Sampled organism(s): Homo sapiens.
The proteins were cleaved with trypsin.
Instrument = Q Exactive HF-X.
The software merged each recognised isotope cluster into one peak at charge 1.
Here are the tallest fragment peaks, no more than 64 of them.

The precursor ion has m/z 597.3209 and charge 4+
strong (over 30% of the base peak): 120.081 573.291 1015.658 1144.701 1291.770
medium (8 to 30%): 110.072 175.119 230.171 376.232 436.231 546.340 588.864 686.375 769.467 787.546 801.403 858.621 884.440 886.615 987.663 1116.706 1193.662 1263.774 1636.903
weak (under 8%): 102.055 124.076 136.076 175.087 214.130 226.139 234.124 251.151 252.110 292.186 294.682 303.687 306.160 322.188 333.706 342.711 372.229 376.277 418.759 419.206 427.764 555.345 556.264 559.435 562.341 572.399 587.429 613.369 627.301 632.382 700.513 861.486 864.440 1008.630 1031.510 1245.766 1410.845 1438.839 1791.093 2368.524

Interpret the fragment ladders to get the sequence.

Precursor m/z = 597.3209, charge = 4+, neutral mass = 2385.254 Da.

Reading from the C-terminal end, the y series starts at water plus a proton (19.018):
y1 175.119: +156.101 = R
y2 322.188: +147.069 = F
y3 436.231: +114.043 = N
y4 573.291: +137.060 = H
y5 686.375: +113.084 = L/I
y6 801.403: +115.028 = D
What remains between the final y ion and the whole peptide (MH+)? 1584.86 = an open gap

Here is the b series, read from the N-terminus and starting from a proton (1.007):
b1 587.429: +586.422 = K(+229.16) with the terminal +229.16
b2 700.513: +113.084 = L/I
b3 787.546: +87.033 = S
b4 886.615: +99.069 = V
b5 1015.658: +129.043 = E
b6 1144.701: +129.043 = E
b7 1291.770: +147.069 = F
b8 1438.839: +147.069 = F

b 1438.839 plus y 801.403 differs from the neutral mass plus two protons by 147.03 = M(+15.99)

For the matched peptide, (+229.16)-K(+229.16)LSVEEFFM(+15.99)DLHNFR, the calculated mass is 2385.256 Da. The steps do not tell L from I, so the letters chosen there are not shown by the ladders.

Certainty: almost certain, 99%
Assignments: 1144.701 (b6) | 120.081 (imm F) | 1015.658 (b5) | 573.291 (y4) | 1291.770 (b7) | 1116.706 (a6) | 436.231 (y3) | 110.072 (imm H) | 686.375 (y5) | 1263.774 (a7) | 787.546 (b3) | 886.615 (b4) | 801.403 (y6) | 230.171 (tag ion) | 858.621 (a4) | 1636.903 (b10-CH4SO) | 884.440 (y7-CH4SO) | 987.663 (a5) | 175.119 (y1) | 1438.839 (b8) | 102.055 (imm E) | 1410.845 (a8) | 322.188 (y2) | 700.513 (b2) | 419.206 (y3-NH3) | 252.110 (internal HN) | 587.429 (b1) | 1031.510 (y8-CH4SO) | 251.151 (internal LH) | 556.264 (y4-NH3) | 559.435 (a1)